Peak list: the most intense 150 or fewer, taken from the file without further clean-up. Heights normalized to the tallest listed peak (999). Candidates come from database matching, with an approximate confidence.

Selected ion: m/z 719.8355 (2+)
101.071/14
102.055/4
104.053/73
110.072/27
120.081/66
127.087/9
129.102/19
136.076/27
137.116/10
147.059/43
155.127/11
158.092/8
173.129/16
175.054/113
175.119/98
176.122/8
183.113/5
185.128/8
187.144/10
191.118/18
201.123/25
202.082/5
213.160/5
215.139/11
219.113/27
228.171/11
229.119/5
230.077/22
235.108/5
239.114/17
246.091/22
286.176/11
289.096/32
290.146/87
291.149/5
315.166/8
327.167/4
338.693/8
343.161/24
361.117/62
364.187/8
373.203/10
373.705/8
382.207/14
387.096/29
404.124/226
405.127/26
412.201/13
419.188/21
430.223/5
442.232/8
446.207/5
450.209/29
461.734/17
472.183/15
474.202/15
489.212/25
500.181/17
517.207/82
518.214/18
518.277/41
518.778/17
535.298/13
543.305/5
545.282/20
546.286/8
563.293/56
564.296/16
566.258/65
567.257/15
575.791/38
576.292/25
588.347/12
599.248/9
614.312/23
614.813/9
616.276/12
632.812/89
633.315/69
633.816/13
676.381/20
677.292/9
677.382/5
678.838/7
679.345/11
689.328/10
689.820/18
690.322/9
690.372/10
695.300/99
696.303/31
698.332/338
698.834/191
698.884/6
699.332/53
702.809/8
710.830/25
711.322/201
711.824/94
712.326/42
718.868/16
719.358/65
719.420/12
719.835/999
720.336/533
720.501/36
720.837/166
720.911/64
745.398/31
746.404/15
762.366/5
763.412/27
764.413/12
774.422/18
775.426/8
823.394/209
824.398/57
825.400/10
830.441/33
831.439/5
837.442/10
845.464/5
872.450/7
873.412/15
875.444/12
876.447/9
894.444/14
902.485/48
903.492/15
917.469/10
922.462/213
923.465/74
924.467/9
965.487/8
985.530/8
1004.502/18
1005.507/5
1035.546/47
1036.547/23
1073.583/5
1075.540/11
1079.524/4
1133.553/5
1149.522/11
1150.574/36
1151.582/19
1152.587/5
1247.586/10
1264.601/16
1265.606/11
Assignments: 102.055 Imm-E | 104.053 Imm-M | 120.081 Imm-F | 147.059 a1 | 158.092 y1-NH3 | 175.054 b1 | 175.119 y1 | 176.122 y1+i | 201.123 internal-DI-CO | 202.082 internal-ND-CO | 213.160 internal-IV | 228.171 internal-VK | 229.119 internal-DI | 230.077 internal-ND | 289.096 b2 | 290.146 y2 | 291.149 y2+i | 343.161 internal-NDI | 387.096 b3-NH3 | 404.124 b3 | 405.127 b3+i | 412.201 y6(2+) | 419.188 y3 | 442.232 internal-NDIV | 461.734 y7(2+) | 489.212 a4 | 500.181 b4-NH3 | 517.207 b4 | 518.214 b4+i | 518.277 y8(2+) | 518.778 y8(2+)+i | 566.258 y4 | 567.257 y4+i | 575.791 y9(2+) | 576.292 y9(2+)+i | 599.248 b5-NH3 | 616.276 b5 | 632.812 y10(2+) | 633.315 y10(2+)+i | 633.816 y10(2+)+2i | 677.292 y5-H2O | 695.300 y5 | 696.303 y5+i | 710.830 p-H2O(2+) | 711.322 p-NH3(2+) | 711.824 p-NH3(2+)+i | 712.326 p-NH3(2+)+2i | 719.835 p(2+) | 720.336 p(2+)+i | 720.837 p(2+)+2i | 823.394 y6 | 824.398 y6+i | 825.400 y6+2i | 873.412 b7 | 922.462 y7 | 923.465 y7+i | 924.467 y7+2i | 1035.546 y8 | 1036.547 y8+i | 1133.553 y9-NH3 | 1149.522 b9 | 1150.574 y9 | 1151.582 y9+i | 1152.587 y9+2i | 1247.586 y10-NH3
Matches: {"(+43.01)-MNDIVKEFEDR": 0.99}
Modifications: carbamylation on the N-terminus
Theoretical neutral mass: 1437.6558 Da
Share of listed intensity explained: 70%
Bond coverage: 10 of 10
Source protein: Arginine--tRNA ligase, cytoplasmic (RARS1, P54136)
Location: 342-352
Precursor neutral mass: 1437.656 Da
Order not fixed by the main ion series: none

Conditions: Organism of origin: Homo sapiens. Proteolytic enzyme: trypsin. Peptide fragmentation: HCD.